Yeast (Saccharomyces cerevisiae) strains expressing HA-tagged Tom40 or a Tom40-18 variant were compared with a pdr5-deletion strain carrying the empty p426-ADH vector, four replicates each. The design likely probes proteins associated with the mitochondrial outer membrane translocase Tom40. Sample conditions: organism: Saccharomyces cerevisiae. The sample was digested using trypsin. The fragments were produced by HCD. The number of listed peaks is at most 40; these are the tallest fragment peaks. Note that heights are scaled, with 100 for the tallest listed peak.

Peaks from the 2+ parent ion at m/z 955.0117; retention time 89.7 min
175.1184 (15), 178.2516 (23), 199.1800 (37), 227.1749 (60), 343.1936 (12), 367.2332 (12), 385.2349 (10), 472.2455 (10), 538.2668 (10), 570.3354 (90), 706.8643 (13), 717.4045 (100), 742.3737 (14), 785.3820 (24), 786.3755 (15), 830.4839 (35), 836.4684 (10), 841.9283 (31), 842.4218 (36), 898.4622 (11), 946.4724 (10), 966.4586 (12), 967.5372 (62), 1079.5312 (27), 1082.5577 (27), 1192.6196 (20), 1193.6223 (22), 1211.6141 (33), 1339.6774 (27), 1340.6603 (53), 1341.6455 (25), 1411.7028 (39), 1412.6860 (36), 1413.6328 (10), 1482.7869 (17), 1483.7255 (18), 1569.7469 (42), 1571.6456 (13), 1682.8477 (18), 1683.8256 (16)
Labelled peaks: 175.1184 = y1 +R; 570.3354 = y5; 717.4045 = y6 +F; 830.4839 = y7 +I; 967.5372 = y8 +H; 1082.5577 = y9 +D; 1211.6141 = y10 +E; 1340.6603 = y11 +E; 1411.7028 = y12 +A; 1569.7469 = y14 +SA; 785.3820 = y14^2; 1682.8477 = y15 +I; 841.9283 = y15^2; 898.4622 = y16^2 +L; 227.1749 = b2 +IL; 1079.5312 = b10; 1192.6196 = b11 +I; 1339.6774 = b12 +F; 1193.6223 = y10-18; 199.1800 = a2
Interpretation: ILISAAEEDHIFPANLR, probability 99%
Modified residues: none
Molecular formula: C86H137N23O26
Bonds covered: 12 of 16
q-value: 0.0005
Observed mass: 1908.009 Da
Cleavage: one end was not made by the enzyme
Order not shown by the fragments: S4-A5, P13-L16